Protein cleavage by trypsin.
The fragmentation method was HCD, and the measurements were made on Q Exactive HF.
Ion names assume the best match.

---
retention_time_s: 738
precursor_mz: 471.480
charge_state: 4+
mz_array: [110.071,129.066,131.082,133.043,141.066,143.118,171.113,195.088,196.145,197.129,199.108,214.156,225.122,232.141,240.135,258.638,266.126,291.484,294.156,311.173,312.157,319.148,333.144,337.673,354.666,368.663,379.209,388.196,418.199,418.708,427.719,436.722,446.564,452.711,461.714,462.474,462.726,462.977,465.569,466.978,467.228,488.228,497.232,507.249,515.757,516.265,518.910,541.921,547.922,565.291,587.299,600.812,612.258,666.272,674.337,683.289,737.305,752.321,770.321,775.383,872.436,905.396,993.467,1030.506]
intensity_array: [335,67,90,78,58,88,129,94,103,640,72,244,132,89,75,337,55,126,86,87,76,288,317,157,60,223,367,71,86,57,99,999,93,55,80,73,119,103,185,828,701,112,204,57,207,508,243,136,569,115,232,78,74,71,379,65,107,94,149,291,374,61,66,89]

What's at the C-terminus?
The residue is arginine (R).

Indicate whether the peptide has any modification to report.
Yes. On the peptide: carbamidomethylation on C4.

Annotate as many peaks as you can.
imm. H at 110.07 | imm. C(cam) at 133.04 | internal-AV-CO at 143.12 | internal-AV at 171.11 | internal-GH at 195.09 | internal-PT at 199.11 | a2 at 214.16 | b2-NH3 at 225.12 | y2 at 232.14 | y4++ at 258.64 | internal-GHA at 266.13 | y8+++ at 291.48 | y5++ at 294.16 | b3-H2O at 311.17 | b3-NH3 at 312.16 | b6-H2O++ at 333.14 | y6++ at 337.67 | b7-H2O++ at 368.66 | y3 at 379.21 | y7++ at 388.20 | b8-H2O++ at 418.20 | y8-H2O++ at 427.72 | y8++ at 436.72 | y13+++ at 446.56 | b9-H2O++ at 461.71 | y14+++ at 465.57 | parent-H2O++++ at 466.98 | parent-NH3++++ at 467.23 | b10-H2O++ at 497.23 | y10++ at 515.76 | y4 at 516.27 | y15+++ at 518.91 | y16+++ at 547.92 | y11++ at 565.29 | y5 at 587.30 | y12++ at 600.81 | b6-NH3 at 666.27 | y6 at 674.34 | b6 at 683.29 | b7-NH3 at 737.31 | y7 at 775.38 | y8 at 872.44 | y10 at 1030.51

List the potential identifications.
QLSC[+57.0215]GHAVSAPTSAHFGR
Confidence in the match: 0.99
Other possibilities: n/a

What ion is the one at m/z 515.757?
m/z 515.757 corresponds to y10++, i.e. the last 10 residues (SAPTSAHFGR), charge 2+.

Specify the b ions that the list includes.
b6.